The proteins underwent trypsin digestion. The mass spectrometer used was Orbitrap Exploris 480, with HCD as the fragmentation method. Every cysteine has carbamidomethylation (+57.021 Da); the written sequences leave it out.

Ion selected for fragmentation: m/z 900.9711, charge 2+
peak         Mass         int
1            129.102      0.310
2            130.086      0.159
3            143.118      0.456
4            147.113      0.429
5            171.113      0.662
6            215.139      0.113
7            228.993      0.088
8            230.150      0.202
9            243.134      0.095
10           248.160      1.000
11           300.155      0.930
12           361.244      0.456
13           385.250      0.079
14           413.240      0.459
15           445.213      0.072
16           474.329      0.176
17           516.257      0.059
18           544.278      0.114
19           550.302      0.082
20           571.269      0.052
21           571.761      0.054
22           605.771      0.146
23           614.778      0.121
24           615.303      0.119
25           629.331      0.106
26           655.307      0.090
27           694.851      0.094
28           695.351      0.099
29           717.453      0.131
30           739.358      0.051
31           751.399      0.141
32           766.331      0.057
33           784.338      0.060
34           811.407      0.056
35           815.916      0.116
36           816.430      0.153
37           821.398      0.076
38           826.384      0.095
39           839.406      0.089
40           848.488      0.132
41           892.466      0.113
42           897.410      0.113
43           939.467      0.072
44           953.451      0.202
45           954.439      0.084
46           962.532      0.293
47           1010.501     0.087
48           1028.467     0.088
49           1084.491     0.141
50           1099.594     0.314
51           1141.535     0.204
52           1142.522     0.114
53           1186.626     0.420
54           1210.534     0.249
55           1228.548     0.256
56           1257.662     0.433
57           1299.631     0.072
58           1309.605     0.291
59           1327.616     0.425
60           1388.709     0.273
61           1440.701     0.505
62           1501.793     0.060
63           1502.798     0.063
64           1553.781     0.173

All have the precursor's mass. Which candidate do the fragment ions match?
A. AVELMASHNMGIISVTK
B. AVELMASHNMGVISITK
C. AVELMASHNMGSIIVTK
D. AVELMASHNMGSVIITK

AVELMASHNMGSVIITK, choice D. Compare the matched b and y ions: 25 for A, 27 for B, 27 for C and 29 for D.

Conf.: very strong
What each peak is: y1-H2O (129.102); y1-NH3 (130.086); a2 (143.118); y1 (147.113); b2 (171.113); internal-IT (215.139); y2-H2O (230.150); internal-EL (243.134); y2 (248.160); b3 (300.155); y3 (361.244); b4 (413.240); internal-ELMA (445.213); y4 (474.329); b5 (544.278); y10(2+) (550.302); b12-H2O(2+) (605.771); b12(2+) (614.778); y12(2+) (629.331); b13-H2O(2+) (655.307); y13(2+) (694.851); y13(2+)+i (695.351); y7 (717.453); y14(2+) (751.399); y15(2+) (815.916); b8-H2O (821.398); b8 (839.406); y8 (848.488); parent-NH3(2+) (892.466); b9 (953.451); y9 (962.532); b10 (1084.491); y10 (1099.594); y11 (1186.626); b12-H2O (1210.534); b12 (1228.548); y12 (1257.662); b13-H2O (1309.605); b13 (1327.616); y13 (1388.709); b14 (1440.701); y14 (1501.793); y14+i (1502.798); b15 (1553.781)